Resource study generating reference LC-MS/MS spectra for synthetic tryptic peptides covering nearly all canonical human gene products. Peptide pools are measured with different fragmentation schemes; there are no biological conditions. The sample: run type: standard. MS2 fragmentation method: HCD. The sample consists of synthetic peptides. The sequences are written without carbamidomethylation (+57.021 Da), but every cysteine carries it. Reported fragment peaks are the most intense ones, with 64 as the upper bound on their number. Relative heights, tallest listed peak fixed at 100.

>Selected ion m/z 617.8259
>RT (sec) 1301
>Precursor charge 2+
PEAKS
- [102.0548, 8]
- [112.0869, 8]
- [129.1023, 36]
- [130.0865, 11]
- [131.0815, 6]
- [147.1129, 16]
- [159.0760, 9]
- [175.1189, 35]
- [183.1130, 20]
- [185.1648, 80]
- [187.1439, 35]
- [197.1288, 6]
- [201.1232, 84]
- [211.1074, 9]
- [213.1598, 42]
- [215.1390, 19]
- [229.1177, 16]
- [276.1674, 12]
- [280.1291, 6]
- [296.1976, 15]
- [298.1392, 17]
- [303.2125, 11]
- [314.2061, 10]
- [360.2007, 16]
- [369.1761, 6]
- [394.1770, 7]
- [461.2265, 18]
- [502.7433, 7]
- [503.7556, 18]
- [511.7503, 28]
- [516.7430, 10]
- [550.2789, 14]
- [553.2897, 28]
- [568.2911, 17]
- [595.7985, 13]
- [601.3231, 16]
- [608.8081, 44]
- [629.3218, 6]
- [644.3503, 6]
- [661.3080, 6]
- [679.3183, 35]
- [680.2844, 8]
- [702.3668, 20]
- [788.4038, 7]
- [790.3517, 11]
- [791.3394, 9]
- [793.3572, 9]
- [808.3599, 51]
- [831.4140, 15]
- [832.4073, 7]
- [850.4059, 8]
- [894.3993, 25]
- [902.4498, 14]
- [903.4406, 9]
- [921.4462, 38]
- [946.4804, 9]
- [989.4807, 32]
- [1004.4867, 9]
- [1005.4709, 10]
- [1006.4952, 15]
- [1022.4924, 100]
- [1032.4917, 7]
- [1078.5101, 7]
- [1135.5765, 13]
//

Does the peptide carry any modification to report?
No modification to report.

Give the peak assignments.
[(102.0548, "Imm-E"), (112.0869, "Imm-R-NH3"), (129.1023, "y1-H2O+"), (130.0865, "y1-NH3+"), (147.1129, "y1+"), (185.1648, "a2+"), (187.1439, "int(LT-CO)"), (197.1288, "int(LT-H2O)"), (213.1598, "b2+"), (215.1390, "int(LT)"), (296.1976, "b3-H2O+"), (314.2061, "b3+"), (394.1770, "y3+"), (461.2265, "y7++"), (502.7433, "y8-H2O++"), (511.7503, "y8++"), (550.2789, "y4+"), (568.2911, "y9++"), (661.3080, "y5-H2O+"), (679.3183, "y5+"), (790.3517, "y6-H2O+"), (791.3394, "y6-NH3+"), (808.3599, "y6+"), (903.4406, "y7-H2O+"), (921.4462, "y7+"), (1004.4867, "y8-H2O+"), (1005.4709, "y8-NH3+"), (1022.4924, "y8+"), (1135.5765, "y9+")]

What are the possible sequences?
VLTLEERCSK
Posterior probability: 0.99

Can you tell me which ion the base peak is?
m/z 1022.4924 is assigned as y8+, that is, the last 8 residues (TLEERCSK), charge 1+.

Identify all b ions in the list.
b2 and b3.